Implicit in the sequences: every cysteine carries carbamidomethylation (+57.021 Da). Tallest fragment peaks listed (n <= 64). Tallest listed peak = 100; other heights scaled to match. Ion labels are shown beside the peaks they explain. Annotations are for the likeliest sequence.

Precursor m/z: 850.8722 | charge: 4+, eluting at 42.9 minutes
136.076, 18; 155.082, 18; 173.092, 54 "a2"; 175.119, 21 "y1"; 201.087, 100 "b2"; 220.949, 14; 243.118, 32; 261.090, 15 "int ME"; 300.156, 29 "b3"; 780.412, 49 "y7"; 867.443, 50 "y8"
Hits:
1) AEVMEEIEDGRDEGEEEDSVDAVSPLGNHSR, probability 0.60
Neutral mass: 3399.460 Da

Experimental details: organism=Equus caballus. The sample: material: synovial fluid; health: healthy; collection: post mortem, abattoir; extract: ProteoMiner low-abundance protein enrichment, on-bead tryptic digest. Proteins were digested with trypsin. Run on Q Exactive.